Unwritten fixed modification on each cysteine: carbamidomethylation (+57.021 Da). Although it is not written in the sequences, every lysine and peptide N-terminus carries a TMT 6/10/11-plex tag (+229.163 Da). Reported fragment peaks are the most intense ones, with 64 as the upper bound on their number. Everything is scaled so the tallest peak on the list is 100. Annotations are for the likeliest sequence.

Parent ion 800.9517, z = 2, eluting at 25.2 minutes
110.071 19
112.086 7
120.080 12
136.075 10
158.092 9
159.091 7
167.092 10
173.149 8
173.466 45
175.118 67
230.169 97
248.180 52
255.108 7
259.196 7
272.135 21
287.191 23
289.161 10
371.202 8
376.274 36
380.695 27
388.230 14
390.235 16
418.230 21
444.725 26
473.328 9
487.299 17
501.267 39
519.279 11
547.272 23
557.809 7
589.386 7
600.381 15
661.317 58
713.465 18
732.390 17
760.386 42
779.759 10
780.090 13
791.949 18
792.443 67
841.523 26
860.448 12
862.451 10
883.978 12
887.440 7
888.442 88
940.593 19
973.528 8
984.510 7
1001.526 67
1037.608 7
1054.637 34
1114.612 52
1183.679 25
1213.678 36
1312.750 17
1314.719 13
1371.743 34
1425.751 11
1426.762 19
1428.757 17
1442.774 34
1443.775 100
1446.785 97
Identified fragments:
112.086 R-NH3 immonium
158.092 y1-NH3+
175.118 y1+
230.169 tag ion
259.196 a1+
272.135 y2-NH3+
287.191 b1+
289.161 y2+
371.202 y3-NH3+
388.230 y3+
390.235 a2+
418.230 b2+
487.299 y4+
519.279 a3+
547.272 b3+
600.381 y5+
661.317 b4+
713.465 y6+
732.390 a5+
760.386 b5+
791.949 parent-H2O++
792.443 parent-NH3++
841.523 y7+
860.448 a6+
888.442 b6+
940.593 y8+
973.528 a7+
1001.526 b7+
1037.608 y9-NH3+
1054.637 y9+
1114.612 b8+
1183.679 y10+
1213.678 b9+
1312.750 b10+
1314.719 y11+
Putative peptide: GMENVQLLVVNR (99%)
PTMs: only the fixed ones; Formula: C66[13C]4H122N19[15N]O20S; Theoretical neutral mass: 1599.8970 Da; Intensity explained: 59%; Cleavages seen: 11 of 11; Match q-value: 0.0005

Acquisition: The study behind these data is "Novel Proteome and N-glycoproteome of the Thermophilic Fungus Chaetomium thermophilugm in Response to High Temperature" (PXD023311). Material from Thermochaetoides thermophila was analysed. Sample details: strain: CGMCC 3.17990; material: mycelium; medium: CCM medium; time: 3 days growth; temperature: 30, 50 and 55 °C mixed in one TMT set; fraction: 16. Protein cleavage by trypsin. The instrument was Q Exactive Plus, and the fragmentation method was HCD.